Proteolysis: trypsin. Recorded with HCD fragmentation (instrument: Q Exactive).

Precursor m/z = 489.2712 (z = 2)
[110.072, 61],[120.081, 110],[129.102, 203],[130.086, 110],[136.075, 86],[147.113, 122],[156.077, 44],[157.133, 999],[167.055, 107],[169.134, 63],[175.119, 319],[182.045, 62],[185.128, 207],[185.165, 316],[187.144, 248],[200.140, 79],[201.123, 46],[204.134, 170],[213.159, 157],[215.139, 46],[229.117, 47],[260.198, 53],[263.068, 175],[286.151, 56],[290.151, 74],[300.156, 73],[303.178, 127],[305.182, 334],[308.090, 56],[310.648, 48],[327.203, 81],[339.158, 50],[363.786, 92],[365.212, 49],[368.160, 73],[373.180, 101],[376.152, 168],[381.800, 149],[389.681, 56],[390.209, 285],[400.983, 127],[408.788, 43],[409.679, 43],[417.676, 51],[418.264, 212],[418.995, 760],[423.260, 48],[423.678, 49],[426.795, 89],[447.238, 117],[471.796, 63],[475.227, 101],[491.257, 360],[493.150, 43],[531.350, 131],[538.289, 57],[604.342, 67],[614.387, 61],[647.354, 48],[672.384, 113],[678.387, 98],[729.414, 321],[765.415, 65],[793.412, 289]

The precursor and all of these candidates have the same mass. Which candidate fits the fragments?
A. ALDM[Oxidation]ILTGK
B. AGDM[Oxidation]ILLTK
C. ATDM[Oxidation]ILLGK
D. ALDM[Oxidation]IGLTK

A: ALDM[Oxidation]ILTGK. Ion matches (b and y): 9 for A, 1 for B, 2 for C and 7 for D.

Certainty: very strong
Ions assigned:
129.102 y1-18
130.086 y1-17
147.113 y1
157.133 a2
185.128 b2
201.123 y4-17(2+)
204.134 y2
300.156 b3
305.182 y3
376.152 internal LDM[Oxidation]
418.264 y4
531.350 y5
614.387 y6-64
678.387 y6
729.414 y7-64
793.412 y7